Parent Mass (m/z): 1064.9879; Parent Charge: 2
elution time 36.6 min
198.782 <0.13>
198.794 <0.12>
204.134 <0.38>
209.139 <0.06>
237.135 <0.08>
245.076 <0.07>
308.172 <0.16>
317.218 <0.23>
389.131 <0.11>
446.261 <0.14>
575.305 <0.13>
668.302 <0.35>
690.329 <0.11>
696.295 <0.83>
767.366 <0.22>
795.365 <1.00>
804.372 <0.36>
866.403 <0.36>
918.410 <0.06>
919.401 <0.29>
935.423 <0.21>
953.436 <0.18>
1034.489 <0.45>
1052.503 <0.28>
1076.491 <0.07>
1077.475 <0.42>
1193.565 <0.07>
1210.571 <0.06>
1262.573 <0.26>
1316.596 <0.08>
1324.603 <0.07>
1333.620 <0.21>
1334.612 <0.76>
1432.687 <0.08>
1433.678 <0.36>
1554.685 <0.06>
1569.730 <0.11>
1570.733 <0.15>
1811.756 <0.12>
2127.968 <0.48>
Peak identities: 204.134 y2 | 317.218 y3 | 446.261 y4 | 575.305 y5 | 690.329 y6 | 804.372 y7 | 919.401 y8 | 1077.475 y10 | 1334.612 y13 | 1433.678 y14 | 1570.733 y15 | 389.131 b4 | 696.295 b7 | 795.365 b8 | 866.403 b9 | 953.436 b10 | 1052.503 b11 | 1210.571 b13 | 1316.596 y13-H2O | 935.423 b10-H2O | 1034.489 b11-H2O | 668.302 a7 | 767.366 a8 | 209.139 int HV-CO | 237.135 int HV | 245.076 int DE | 308.172 int VAH
Match: GSDEVAHVASVSAN[Deamidated]NDEEIGK
Match probability: 90%
Other candidates: GSDEVAHVASVSANN[Deamidated]DEEIGK (5%)
Modified residues: deamidation on N14 | Theoretical neutral mass: 2127.9556 Da | Precursor mass error: +2.6 ppm | Matched intensity: 81% | From protein: Chaperonin GroEL (groL, A0A0B7GQ81) | Measured neutral mass: 2127.961 Da

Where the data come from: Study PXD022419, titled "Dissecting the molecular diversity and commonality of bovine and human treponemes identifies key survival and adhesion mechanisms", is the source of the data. The sample: organism: Treponema phagedenis; material: cell pellet. For digestion, trypsin was used. Instrument for these spectra: Q Exactive.